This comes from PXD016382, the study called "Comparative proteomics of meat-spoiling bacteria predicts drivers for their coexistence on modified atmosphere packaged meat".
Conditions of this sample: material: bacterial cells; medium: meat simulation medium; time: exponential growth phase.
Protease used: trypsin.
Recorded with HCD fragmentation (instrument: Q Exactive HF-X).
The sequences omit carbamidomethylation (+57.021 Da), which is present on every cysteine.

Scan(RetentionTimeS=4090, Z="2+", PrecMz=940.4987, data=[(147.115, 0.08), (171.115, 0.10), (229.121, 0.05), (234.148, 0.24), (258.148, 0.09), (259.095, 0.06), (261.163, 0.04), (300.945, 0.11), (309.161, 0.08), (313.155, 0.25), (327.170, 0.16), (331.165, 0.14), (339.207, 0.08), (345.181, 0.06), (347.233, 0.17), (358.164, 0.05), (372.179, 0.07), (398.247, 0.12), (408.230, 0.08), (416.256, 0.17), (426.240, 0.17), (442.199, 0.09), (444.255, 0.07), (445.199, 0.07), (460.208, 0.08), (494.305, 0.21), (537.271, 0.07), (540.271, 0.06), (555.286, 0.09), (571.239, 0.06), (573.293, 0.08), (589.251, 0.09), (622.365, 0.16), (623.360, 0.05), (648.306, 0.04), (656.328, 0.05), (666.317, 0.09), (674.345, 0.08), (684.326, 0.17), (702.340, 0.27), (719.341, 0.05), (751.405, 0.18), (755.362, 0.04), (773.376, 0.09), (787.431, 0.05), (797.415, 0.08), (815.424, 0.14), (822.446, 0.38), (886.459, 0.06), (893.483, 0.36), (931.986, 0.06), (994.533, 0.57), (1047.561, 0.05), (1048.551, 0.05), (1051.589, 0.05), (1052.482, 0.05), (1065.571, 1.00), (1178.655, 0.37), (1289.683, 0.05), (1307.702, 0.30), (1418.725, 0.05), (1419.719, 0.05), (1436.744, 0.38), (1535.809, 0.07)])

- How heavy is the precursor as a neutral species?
  Using (m/z − 1.00728) × 2, the mass is 1878.983 Da.

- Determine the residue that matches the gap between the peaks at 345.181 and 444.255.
  The match is valine (V): gap 99.074, residue mass 99.068.

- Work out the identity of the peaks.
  {"y1 +K": 147.115, "y2 +S": 234.148, "y3 +L": 347.233, "y4 +F": 494.305, "y5 +Q": 622.365, "y6 +E": 751.405, "y7 +A": 822.446, "y8 +A": 893.483, "y9 +T": 994.533, "y10 +A": 1065.571, "y11 +I": 1178.655, "y12 +E": 1307.702, "y13 +E": 1436.744, "y14 +V": 1535.809, "b2 +IG": 171.115, "b3 +S": 258.148, "b4 +S": 345.181, "b5 +V": 444.255, "b6 +E": 573.293, "b7 +E": 702.340, "b8 +I": 815.424, "b9 +A": 886.459, "y10-H2O": 1047.561, "y10-NH3": 1048.551, "y12-H2O": 1289.683, "y13-H2O": 1418.725, "y13-NH3": 1419.719, "b4-H2O": 327.170, "b5-H2O": 426.240, "b6-H2O": 555.286, "b7-H2O": 684.326, "b8-H2O": 797.415, "a5": 416.256, "a7": 674.345, "a8": 787.431, "prec-NH3²⁺": 931.986, "int(VE)": 229.121, "int(EE)": 259.095, "int(FL)": 261.163, "int(GSSV)": 331.165, "int(VEE)": 358.164, "int(EEI)": 372.179, "int(SVEE)": 445.199}

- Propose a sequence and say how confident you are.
  IGSSVEEIATAAEQFLSK
Est. probability: 99%
Could also be: none

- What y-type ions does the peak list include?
  y1, y2, y3, y4, y5, y6, y7, y8, y9, y10, y11, y12, y13 and y14.

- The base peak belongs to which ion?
  m/z: 1065.571 | Ion: y10 | Description: the last 10 residues (ATAAEQFLSK), charge 1+

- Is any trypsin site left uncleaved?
  No site was missed.